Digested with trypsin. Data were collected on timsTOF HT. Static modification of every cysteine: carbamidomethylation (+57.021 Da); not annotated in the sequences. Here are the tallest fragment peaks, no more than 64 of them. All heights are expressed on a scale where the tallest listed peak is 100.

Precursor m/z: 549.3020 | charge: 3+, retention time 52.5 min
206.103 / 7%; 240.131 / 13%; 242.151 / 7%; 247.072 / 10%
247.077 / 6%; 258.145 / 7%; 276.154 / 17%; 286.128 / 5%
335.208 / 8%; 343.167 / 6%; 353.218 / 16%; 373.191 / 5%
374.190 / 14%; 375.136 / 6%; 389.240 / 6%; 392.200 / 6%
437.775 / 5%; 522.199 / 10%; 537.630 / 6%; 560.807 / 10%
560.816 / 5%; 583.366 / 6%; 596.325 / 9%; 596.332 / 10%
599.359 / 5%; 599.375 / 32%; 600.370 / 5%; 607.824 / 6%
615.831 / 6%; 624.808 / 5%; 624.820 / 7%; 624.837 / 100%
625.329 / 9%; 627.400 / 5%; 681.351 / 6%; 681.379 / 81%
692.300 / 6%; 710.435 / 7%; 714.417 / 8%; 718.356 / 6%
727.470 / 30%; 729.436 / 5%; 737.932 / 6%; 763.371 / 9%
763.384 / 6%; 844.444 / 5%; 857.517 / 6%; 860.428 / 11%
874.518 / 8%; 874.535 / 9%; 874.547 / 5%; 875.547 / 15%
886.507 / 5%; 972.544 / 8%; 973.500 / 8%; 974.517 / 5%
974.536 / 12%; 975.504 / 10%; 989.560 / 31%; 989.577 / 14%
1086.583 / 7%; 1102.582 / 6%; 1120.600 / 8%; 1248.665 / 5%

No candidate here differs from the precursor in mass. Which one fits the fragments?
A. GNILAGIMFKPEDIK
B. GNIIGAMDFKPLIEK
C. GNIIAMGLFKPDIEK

Option B: GNIIGAMDFKPLIEK. Matching b and y ions: 6 for A, 13 for B and 7 for C.

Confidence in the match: 99%
Marked peaks: 276.154 -> y2, 389.240 -> y3, 599.375 -> y5, 727.470 -> y6, 874.535 -> y7, 437.775 -> y7^2, 989.560 -> y8, 1120.600 -> y9, 560.807 -> y9^2, 596.325 -> y10^2, 1248.665 -> y11, 624.837 -> y11^2, 681.379 -> y12^2, 258.145 -> y2-H2O, 710.435 -> y6-NH3, 857.517 -> y7-NH3, 972.544 -> y8-NH3, 615.831 -> y11-H2O^2, 242.151 -> int(IGA), 247.077 -> int(MD), 373.191 -> int(IGAM), 375.136 -> int(GAMD)